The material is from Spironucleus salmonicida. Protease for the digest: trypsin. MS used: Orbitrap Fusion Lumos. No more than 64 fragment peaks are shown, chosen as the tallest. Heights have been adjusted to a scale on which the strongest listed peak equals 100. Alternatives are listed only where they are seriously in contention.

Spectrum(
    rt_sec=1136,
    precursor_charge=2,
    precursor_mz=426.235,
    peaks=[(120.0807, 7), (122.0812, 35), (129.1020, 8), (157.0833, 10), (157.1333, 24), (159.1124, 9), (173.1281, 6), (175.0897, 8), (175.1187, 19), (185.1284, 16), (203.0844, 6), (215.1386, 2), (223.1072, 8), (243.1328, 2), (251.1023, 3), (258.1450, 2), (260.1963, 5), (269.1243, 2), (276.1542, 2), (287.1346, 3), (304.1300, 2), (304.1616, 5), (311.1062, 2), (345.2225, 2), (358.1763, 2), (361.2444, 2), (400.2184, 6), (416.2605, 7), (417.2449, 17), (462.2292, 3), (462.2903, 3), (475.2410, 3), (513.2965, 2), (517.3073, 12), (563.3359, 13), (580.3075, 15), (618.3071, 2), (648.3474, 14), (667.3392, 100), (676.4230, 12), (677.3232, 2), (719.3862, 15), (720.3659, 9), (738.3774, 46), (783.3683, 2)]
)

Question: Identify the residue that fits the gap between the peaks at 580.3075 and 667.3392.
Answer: The gap is 87.0317, which matches serine (S), residue mass 87.0320.

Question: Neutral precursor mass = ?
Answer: The expression (m/z − 1.00728) × 2 evaluates to 850.455 Da.

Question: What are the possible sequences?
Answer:
1) LASYIER, 99%

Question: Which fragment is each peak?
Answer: 175.1187: y1+ +R | 304.1616: y2+ +E | 417.2449: y3+ +I | 580.3075: y4+ +Y | 667.3392: y5+ +S | 738.3774: y6+ +A | 185.1284: b2+ +LA | 287.1346: y2-NH3+ | 400.2184: y3-NH3+ | 720.3659: y6-H2O+ | 157.1333: a2+ | 215.1386: internal IE-CO | 223.1072: internal SY-CO | 243.1328: internal IE | 251.1023: internal SY
Further peaks fit a co-eluting peptide: SSLTTTLK, 2+, precursor 425.75. Ions: 260.1963: y2+ | 361.2444: y3+ | 462.2903: y4+ | 563.3359: y5+ | 676.4230: y6+